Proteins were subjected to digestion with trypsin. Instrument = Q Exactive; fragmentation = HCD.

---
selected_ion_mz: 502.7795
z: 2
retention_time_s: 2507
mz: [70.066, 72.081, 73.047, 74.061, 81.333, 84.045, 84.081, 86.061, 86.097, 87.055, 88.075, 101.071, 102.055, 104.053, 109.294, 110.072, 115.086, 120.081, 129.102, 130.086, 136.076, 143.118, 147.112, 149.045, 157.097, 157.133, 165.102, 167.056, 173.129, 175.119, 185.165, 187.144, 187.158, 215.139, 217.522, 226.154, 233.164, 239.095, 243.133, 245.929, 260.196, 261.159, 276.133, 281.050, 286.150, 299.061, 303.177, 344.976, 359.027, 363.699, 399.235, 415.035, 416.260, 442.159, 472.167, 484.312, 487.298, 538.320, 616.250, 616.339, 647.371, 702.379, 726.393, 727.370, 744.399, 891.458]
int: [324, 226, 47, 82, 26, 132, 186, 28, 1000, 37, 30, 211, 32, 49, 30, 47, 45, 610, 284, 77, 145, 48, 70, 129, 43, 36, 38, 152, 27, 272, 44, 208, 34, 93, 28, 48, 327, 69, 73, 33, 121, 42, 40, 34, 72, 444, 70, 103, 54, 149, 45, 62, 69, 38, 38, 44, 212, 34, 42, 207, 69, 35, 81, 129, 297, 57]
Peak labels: 84.05 = immonium E-H2O, 86.10 = immonium L/I, 101.07 = immonium Q, 102.06 = immonium E, 120.08 = immonium F, 175.12 = y1+, 233.16 = a2+, 261.16 = b2+, 276.13 = int(FQ), 286.15 = y2-NH3+, 303.18 = y2+, 363.70 = y6-H2O++, 399.24 = y3-NH3+, 416.26 = y3+, 487.30 = y4+, 616.34 = y5+, 702.38 = b6+, 726.39 = y6-H2O+, 727.37 = y6-NH3+, 744.40 = y6+, 891.46 = y7+
ID: LFQEALQR (prob. 99%)
Formula: C45H73N13O13
Explained intensity: 51%
Cleavages seen: 7 of 7
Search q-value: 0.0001
Measured neutral mass: 1003.544 Da
Order not fixed by the main ion series: none